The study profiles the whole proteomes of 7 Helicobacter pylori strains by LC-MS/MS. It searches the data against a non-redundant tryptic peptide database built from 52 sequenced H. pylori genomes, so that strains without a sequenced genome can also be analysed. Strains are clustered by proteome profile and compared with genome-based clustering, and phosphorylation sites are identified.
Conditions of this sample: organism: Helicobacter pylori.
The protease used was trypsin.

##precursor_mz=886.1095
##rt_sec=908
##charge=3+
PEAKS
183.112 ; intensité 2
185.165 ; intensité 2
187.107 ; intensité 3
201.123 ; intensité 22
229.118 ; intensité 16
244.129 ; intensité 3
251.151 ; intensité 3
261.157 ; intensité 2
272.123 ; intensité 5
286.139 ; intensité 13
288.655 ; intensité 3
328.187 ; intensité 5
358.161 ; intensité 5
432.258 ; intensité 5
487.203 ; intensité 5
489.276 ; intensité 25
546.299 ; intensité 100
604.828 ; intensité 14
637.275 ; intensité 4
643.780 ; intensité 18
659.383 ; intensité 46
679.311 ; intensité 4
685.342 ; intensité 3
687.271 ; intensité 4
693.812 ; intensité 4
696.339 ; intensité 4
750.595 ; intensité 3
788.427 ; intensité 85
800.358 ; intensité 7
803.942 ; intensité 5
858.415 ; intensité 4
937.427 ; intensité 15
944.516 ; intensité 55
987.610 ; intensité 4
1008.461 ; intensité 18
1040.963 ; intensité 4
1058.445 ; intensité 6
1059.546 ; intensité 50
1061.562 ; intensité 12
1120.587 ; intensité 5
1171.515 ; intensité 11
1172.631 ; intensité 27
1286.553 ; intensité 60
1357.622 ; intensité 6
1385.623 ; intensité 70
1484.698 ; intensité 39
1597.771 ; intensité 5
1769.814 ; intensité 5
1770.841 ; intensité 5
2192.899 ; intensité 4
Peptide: DIEEIEAHAYDVVLN(deam)GVELGGGSIR
Posterior probability: 0.70
Could also be: DLEEIEAHAYDVVLN(deam)GVELGGGSIR (prob. 0.30)
What each peak is for the first candidate:
* 546.299 = y6
* 788.427 = y8
* 1385.623 = b12
* 1286.553 = b11
* 944.516 = y10
* 1059.546 = y11
* 659.383 = y7
* 1484.698 = b13
* 1172.631 = y12
* 489.276 = y5
* 201.123 = a2
* 643.780 = b11^2
* 1008.461 = b9
* 229.118 = b2
* 937.427 = b8
* 286.139 = internal LN(deam)G
* 1171.515 = b10
* 800.358 = b7
* 1357.622 = a12
* 432.258 = y4
* 358.161 = b3
* 1597.771 = b14
* 272.123 = internal N(deam)GV
* 1769.814 = b16
* 328.187 = internal VLN(deam)
* 487.203 = b4